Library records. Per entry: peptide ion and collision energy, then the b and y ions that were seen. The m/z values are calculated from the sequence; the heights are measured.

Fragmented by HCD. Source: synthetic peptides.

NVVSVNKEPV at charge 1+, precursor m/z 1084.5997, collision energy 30
214.119: 22 = b_2
215.139: 6 = y_2
313.187: 20 = b_3
400.219: 17 = b_4
472.277: 6 = y_4
499.287: 6 = b_5
586.320: 8 = y_5
741.425: 12 = b_7
772.420: 8 = y_7
870.468: 100 = b_8

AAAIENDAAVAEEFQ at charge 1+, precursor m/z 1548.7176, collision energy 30
143.081: 5 = b_2
147.076: 16 = y_1
214.119: 39 = b_3
294.145: 35 = y_2
327.203: 32 = b_4
423.187: 4 = y_3
456.245: 27 = b_5
552.230: 7 = y_4
570.288: 22 = b_6
623.267: 18 = y_5
685.315: 77 = b_7
722.336: 10 = y_6
756.352: 89 = b_8
793.373: 8 = y_7
827.389: 100 = b_9
926.458: 46 = b_10
997.495: 16 = b_11
1126.537: 8 = b_12

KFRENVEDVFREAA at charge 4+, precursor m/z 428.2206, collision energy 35
161.092: 7 = y_2
276.171: 2 = b_2
281.161: 2 = b_4++
297.156: 6 = y_5++
338.182: 9 = b_5++
387.716: 28 = b_6++
446.236: 42 = y_4
452.238: 27 = b_7++
474.249: 10 = b_11+++
509.751: 100 = b_8++
517.263: 15 = b_12+++
518.259: 6 = y_9++
540.943: 2 = b_13+++
561.314: 3 = b_4
593.304: 89 = y_5
632.820: 2 = b_10++
675.357: 9 = b_5
692.373: 4 = y_6
710.870: 2 = b_11++
774.426: 3 = b_6
775.392: 6 = b_12++
807.400: 2 = y_7
903.468: 1 = b_7
1018.495: 5 = b_8

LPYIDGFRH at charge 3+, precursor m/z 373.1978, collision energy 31
156.077: 17 = y_1
211.144: 4 = b_2
230.127: 2 = y_3++
258.638: 12 = y_4++
312.178: 5 = y_2
316.151: 7 = y_5++
372.693: 6 = y_6++
374.207: 4 = b_3
454.225: 3 = y_7++
459.246: 3 = y_3
516.268: 40 = y_4
631.295: 100 = y_5
744.379: 51 = y_6
907.442: 16 = y_7

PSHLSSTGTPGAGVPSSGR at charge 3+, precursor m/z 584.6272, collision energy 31
175.119: 3 = y_1
185.092: 1 = b_2
252.132: 19 = y_5++
319.172: 2 = y_3
322.151: 3 = b_3
406.204: 6 = y_4
434.712: 1 = b_9++
435.235: 3 = b_4
442.733: 20 = y_10++
493.257: 2 = y_11++
503.257: 100 = y_5
511.749: 3 = b_11++
522.267: 3 = b_5
547.267: 3 = b_12++
575.778: 9 = b_13++
602.326: 5 = y_6
609.299: 2 = b_6
659.347: 20 = y_7
710.347: 2 = b_7
730.384: 6 = y_8
767.368: 3 = b_8
787.406: 13 = y_9
868.416: 17 = b_9
884.458: 12 = y_10
1022.490: 2 = b_11
1150.549: 12 = b_13
1249.617: 3 = b_14

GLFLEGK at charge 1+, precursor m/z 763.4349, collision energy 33
147.113: 6 = y_1
171.113: 10 = b_2
204.134: 37 = y_2
318.181: 100 = b_3
333.177: 40 = y_3
431.265: 16 = b_4
446.261: 36 = y_4
560.308: 6 = b_5
593.329: 25 = y_5
617.329: 2 = b_6
706.413: 2 = y_6

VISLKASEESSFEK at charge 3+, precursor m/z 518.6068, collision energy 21
213.160: 13 = b_2
571.272: 3 = y_10++
597.288: 2 = y_5
627.814: 3 = y_11++
671.330: 100 = y_12++
727.872: 11 = y_13++
1013.442: 2 = y_9

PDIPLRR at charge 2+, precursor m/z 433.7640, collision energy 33
175.119: 38 = y_1
213.087: 49 = b_2
271.182: 31 = y_4++
326.171: 5 = b_3
327.724: 100 = y_5++
331.220: 1 = y_2
444.304: 2 = y_3
541.357: 29 = y_4
654.441: 4 = y_5
692.409: 3 = b_6
769.468: 4 = y_6

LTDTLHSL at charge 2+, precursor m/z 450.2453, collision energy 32
110.071: 82 = immonium H
132.102: 10 = y_1
215.139: 30 = b_2
219.134: 10 = y_2
330.166: 2 = b_3
356.193: 100 = y_3
384.698: 2 = b_7++
431.214: 3 = b_4
469.277: 11 = y_4
570.325: 22 = y_5
685.352: 49 = y_6
768.389: 21 = b_7
786.399: 54 = y_7

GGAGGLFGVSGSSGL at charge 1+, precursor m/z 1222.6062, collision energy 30
132.102: 5 = y_1
186.087: 6 = b_3
189.123: 7 = y_2
243.109: 14 = b_4
276.155: 26 = y_3
300.130: 40 = b_5
363.187: 21 = y_4
413.214: 85 = b_6
420.209: 29 = y_5
507.241: 100 = y_6
560.283: 48 = b_7
606.309: 29 = y_7
617.304: 62 = b_8
663.331: 57 = y_8
716.373: 66 = b_9
803.405: 26 = b_10
810.399: 64 = y_9
860.426: 13 = b_11
923.483: 7 = y_10
947.458: 11 = b_12
980.505: 5 = y_11
1034.490: 3 = b_13
1037.526: 5 = y_12
1091.512: 4 = b_14

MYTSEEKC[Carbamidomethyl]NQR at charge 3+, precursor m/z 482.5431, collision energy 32
175.119: 10 = y_1
295.111: 8 = b_2
303.178: 4 = y_2
353.177: 6 = y_5++
396.159: 3 = b_3
417.220: 11 = y_3
417.698: 14 = y_6++
482.219: 11 = y_7++
525.735: 43 = y_8++
576.259: 100 = y_9++
577.251: 49 = y_4
657.791: 50 = y_10++
705.346: 22 = y_5
834.389: 21 = y_6
963.431: 12 = y_7
1050.463: 13 = y_8
1151.511: 2 = y_9

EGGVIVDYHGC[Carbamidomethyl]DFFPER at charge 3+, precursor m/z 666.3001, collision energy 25
175.119: 2 = y_1
187.071: 2 = b_2
244.093: 8 = b_3
343.161: 10 = b_4
401.214: 10 = y_3
456.245: 3 = b_5
548.283: 4 = y_4
582.748: 11 = y_9++
664.280: 24 = y_10++
695.351: 5 = y_5
721.793: 46 = y_11++
771.328: 100 = y_12++
810.378: 2 = y_6
827.870: 92 = y_13++
877.404: 4 = y_14++
905.914: 6 = y_15++
934.425: 4 = y_16++
970.409: 1 = y_7
1027.430: 9 = y_8
1164.489: 2 = y_9

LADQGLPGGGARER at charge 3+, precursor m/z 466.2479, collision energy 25
175.119: 2 = y_1
185.128: 17 = b_2
300.155: 6 = b_3
400.212: 37 = y_8++
428.214: 2 = b_4
456.754: 6 = y_9++
485.265: 58 = y_10++
549.294: 38 = y_11++
606.808: 100 = y_12++
642.326: 47 = y_13++
799.417: 3 = y_8

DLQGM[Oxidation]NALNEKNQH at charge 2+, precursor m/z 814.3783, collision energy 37
156.077: 100 = y_1
229.118: 31 = b_2
284.135: 9 = y_2
357.177: 16 = b_3
398.178: 36 = y_3
414.198: 28 = b_4
526.273: 34 = y_4
561.234: 4 = b_5
636.294: 4 = y_11++
655.316: 17 = y_5
675.277: 2 = b_6
746.314: 8 = b_7
769.359: 27 = y_6
882.443: 22 = y_7
953.480: 12 = y_8
1067.523: 11 = y_9
1271.580: 3 = y_11